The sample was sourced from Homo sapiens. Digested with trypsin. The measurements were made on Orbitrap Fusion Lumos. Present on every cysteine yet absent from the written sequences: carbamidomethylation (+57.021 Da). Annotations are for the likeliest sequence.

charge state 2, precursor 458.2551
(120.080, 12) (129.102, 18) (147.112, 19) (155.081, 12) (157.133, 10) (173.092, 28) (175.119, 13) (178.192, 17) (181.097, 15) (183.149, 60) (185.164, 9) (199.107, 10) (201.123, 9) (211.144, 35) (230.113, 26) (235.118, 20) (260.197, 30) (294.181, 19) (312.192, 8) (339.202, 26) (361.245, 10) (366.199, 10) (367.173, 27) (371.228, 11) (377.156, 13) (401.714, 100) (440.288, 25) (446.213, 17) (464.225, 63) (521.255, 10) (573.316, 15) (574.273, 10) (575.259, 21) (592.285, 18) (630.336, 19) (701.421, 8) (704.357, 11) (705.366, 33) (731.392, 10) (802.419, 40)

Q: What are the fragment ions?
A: 173.092 (y2+ +PG) | 230.113 (y3+ +G) | 367.173 (y4+ +H) | 464.225 (y5+ +P) | 592.285 (y6+ +Q) | 705.366 (y7+ +L) | 802.419 (y8+ +P) | 401.714 (y8++) | 211.144 (b2+ +IP) | 155.081 (y2-H2O+) | 575.259 (y6-NH3+) | 183.149 (a2+) | 235.118 (int PH) | 339.202 (int PLQ) | 573.316 (int PLQPH) | 630.336 (int PLQPHG)

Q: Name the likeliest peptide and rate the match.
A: IPLQPHGPG
P(correct): 0.99

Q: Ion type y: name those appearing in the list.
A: y2, y3, y4, y5, y6, y7 and y8.

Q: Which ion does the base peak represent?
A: The peak at m/z 401.714 is y8++: the last 8 residues (PLQPHGPG), charge 2+.

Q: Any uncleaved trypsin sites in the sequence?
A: Missed sites: 0.

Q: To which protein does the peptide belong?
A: Organic anion transporter 3 (SLC22A8, Q8TCC7), residues 530 to 538.